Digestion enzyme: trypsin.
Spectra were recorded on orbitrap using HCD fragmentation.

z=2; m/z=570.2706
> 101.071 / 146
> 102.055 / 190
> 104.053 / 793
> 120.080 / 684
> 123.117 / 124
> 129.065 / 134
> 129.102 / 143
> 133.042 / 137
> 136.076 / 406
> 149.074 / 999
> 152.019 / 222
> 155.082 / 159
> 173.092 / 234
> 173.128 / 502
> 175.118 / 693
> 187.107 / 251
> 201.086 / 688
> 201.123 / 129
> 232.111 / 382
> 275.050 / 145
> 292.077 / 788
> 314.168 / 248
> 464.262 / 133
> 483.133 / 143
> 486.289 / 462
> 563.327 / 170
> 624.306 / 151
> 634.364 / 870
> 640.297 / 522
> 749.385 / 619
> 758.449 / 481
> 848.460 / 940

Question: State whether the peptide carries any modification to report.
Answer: Modified: yes (carbamidomethylation on C2).

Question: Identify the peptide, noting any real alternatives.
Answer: MC[Carbamidomethyl]VDAVAFAR (high)

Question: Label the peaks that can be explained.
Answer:
104.053,M immonium
120.080,F immonium
133.042,C(cam) immonium
175.118,y1
292.077,b2
464.262,y4
563.327,y5
634.364,y6
749.385,y7
848.460,y8

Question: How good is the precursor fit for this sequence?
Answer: m/z (calc) = 570.2704; error = +0.3 ppm.

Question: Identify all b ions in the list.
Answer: b2.